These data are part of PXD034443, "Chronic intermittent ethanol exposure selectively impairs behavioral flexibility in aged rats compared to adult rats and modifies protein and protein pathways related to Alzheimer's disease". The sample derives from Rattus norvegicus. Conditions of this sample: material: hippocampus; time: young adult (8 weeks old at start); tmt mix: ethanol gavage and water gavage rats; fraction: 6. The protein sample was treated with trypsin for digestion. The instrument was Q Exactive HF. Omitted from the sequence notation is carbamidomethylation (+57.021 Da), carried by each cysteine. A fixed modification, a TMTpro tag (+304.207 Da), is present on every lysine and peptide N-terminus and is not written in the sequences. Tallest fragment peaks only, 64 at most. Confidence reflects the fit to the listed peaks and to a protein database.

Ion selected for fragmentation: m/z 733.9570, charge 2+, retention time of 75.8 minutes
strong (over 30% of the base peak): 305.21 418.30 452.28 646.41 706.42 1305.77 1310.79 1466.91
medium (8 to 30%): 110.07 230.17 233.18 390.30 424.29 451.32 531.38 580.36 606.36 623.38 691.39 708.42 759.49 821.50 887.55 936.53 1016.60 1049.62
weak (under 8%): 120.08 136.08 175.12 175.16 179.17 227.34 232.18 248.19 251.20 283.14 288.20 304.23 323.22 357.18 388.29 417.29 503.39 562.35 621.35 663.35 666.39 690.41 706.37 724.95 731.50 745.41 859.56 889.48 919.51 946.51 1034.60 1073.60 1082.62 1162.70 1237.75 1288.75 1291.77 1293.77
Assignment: LLDIQEK
ID confidence: possible
Not ruled out: IIDIQEK, possible
Fragment ions, taking the likeliest candidate:
451.32  y1
580.36  y2
708.42  y3
821.50  y4
936.53  y5
1049.62  y6
418.30  b1
531.38  b2
646.41  b3
759.49  b4
887.55  b5
1016.60  b6
562.35  y2-H2O
690.41  y3-H2O
691.39  y3-NH3
919.51  y5-NH3
390.30  a1
503.39  a2
731.50  a4
859.56  a5
724.95  parent-H2O²⁺
1466.91  parent
357.18  int(DIQ)
305.21  tag ion